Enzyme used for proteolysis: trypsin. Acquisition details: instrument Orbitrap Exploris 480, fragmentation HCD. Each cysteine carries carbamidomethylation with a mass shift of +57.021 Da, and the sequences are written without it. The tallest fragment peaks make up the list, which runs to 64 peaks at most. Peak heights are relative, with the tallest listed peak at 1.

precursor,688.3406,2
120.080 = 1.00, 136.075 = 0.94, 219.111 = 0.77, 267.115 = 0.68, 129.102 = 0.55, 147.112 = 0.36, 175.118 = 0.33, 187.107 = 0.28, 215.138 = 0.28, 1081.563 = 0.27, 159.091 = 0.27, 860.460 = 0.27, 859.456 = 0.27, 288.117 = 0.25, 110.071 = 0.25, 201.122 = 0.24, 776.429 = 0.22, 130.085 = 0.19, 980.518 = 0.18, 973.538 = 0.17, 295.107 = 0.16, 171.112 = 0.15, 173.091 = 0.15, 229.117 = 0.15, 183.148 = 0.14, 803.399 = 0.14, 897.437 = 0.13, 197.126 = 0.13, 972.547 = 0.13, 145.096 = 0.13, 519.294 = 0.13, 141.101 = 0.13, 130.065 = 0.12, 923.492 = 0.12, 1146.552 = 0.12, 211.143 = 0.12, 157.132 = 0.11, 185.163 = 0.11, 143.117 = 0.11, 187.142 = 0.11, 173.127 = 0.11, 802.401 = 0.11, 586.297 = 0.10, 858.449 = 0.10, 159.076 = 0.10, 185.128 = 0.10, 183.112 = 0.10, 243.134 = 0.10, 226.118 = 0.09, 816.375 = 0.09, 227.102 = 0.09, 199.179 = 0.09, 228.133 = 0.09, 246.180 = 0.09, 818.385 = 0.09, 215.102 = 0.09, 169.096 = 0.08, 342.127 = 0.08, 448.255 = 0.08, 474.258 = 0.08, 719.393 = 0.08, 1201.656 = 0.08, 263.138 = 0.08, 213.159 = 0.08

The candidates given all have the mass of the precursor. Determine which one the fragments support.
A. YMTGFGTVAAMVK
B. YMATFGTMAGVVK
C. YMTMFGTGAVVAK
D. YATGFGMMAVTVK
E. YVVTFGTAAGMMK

Candidate A: YMTGFGTVAAMVK. b and y ions with a match: 9 for A, 4 for B, 4 for C, 2 for D and 2 for E.

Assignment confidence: near certain
Peak annotations: 147.112 y1, 246.180 y2, 448.255 y4, 519.294 y5, 776.429 y8, 923.492 y9, 980.518 y10, 1081.563 y11, 295.107 b2, 129.102 y1-18, 130.085 y1-17, 267.115 a2, 120.080 immonium F, 136.075 immonium Y